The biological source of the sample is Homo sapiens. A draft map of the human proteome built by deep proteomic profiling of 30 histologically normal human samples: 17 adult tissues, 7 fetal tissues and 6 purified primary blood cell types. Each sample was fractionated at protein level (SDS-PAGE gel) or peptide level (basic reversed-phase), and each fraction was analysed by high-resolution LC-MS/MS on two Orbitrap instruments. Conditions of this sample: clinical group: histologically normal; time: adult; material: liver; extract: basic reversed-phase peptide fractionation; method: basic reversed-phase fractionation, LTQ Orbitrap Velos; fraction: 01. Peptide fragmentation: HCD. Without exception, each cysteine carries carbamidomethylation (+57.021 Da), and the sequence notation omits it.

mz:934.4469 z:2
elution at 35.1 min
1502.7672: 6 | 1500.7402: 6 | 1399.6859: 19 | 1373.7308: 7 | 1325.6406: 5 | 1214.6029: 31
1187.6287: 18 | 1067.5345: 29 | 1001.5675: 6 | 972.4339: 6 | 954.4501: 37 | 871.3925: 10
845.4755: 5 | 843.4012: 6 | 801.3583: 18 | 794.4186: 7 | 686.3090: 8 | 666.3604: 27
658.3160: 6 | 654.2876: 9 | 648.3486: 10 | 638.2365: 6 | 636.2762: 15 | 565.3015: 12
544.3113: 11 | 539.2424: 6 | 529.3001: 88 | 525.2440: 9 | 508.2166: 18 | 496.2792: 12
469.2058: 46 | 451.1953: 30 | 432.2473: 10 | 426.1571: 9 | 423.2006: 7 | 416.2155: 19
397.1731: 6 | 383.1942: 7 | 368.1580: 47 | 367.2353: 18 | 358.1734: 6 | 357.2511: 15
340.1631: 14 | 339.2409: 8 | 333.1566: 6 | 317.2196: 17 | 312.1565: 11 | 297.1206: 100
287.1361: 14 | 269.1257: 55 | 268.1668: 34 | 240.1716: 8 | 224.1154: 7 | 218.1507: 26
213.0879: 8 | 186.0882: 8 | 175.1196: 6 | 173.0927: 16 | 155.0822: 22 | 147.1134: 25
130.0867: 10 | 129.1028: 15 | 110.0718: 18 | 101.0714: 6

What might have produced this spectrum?
(-17.03)-QGGAATGQFLCQHPDVAK (confidence 0.99)

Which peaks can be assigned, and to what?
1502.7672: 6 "?" | 1500.7402: 6 "y13" | 1399.6859: 19 "y12" | 1373.7308: 7 "?" | 1325.6406: 5 "y11-NH3" | 1214.6029: 31 "y10"
1187.6287: 18 "?" | 1067.5345: 29 "y9" | 1001.5675: 6 "?" | 972.4339: 6 "?" | 954.4501: 37 "y8" | 871.3925: 10 "?"
845.4755: 5 "?" | 843.4012: 6 "?" | 801.3583: 18 "b9" | 794.4186: 7 "y7" | 686.3090: 8 "?" | 666.3604: 27 "y6"
658.3160: 6 "?" | 654.2876: 9 "b8" | 648.3486: 10 "y6-H2O" | 638.2365: 6 "?" | 636.2762: 15 "b8-H2O" | 565.3015: 12 "?"
544.3113: 11 "?" | 539.2424: 6 "internal-LCQH" | 529.3001: 88 "y5" | 525.2440: 9 "?" | 508.2166: 18 "b7-H2O" | 496.2792: 12 "?"
469.2058: 46 "b6" | 451.1953: 30 "b6-H2O" | 432.2473: 10 "y4" | 426.1571: 9 "internal-CQH" | 423.2006: 7 "?" | 416.2155: 19 "?"
397.1731: 6 "?" | 383.1942: 7 "internal-PDVA" | 368.1580: 47 "b5" | 367.2353: 18 "?" | 358.1734: 6 "internal-ATGQ" | 357.2511: 15 "?"
340.1631: 14 "a5" | 339.2409: 8 "?" | 333.1566: 6 "internal-GQF" | 317.2196: 17 "y3" | 312.1565: 11 "internal-PDV" | 297.1206: 100 "b4"
287.1361: 14 "internal-TGQ" | 269.1257: 55 "a4" | 268.1668: 34 "?" | 240.1716: 8 "?" | 224.1154: 7 "?" | 218.1507: 26 "y2"
213.0879: 8 "internal-PD" | 186.0882: 8 "internal-GQ" | 175.1196: 6 "?" | 173.0927: 16 "internal-AT" | 155.0822: 22 "internal-AT-H2O" | 147.1134: 25 "y1"
130.0867: 10 "y1-NH3" | 129.1028: 15 "y1-H2O" | 110.0718: 18 "Imm-H" | 101.0714: 6 "Imm-Q"

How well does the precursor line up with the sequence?
The computed m/z is 934.4414; the error is therefore +5.9 ppm.

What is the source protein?
4-trimethylaminobutyraldehyde dehydrogenase (ALDH9A1, P49189), residues 210 to 227.